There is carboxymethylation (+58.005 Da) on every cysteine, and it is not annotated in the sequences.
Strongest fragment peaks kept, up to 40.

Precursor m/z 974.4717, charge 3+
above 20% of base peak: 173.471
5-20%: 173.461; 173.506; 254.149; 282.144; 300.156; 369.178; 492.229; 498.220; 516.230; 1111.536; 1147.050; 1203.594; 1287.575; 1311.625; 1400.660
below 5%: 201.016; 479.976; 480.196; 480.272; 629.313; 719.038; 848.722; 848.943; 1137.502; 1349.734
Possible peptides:
1) (ac)-ASVSELACIYSALILHDDEVTVTEDK [90%]
Modified residues: acetylation on the N-terminus; Calculated mass: 2920.3900 Da; Mass error: +1.1 ppm; Backbone bonds with an ion: 8 of 25; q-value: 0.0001; Order not fixed by the main ion series: A1-V3, S4-E5, C8-Y10, S11-I14, H16-V22, T23-K26
Fragment annotation: 492.229 = y4, 1287.575 = y11, 1400.660 = y12, 1111.536 = y19++, 1147.050 = y20++, 1203.594 = y21++, 1311.625 = y23++, 300.156 = b3, 516.230 = b5, 629.313 = b6, 1137.502 = b10, 282.144 = b3-H2O, 369.178 = b4-H2O, 498.220 = b5-H2O

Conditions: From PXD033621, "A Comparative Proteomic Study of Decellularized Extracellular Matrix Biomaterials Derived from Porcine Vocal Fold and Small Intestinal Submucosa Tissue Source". Sample source (organism): Sus scrofa. Proteins were digested with trypsin. MS used: Orbitrap Fusion.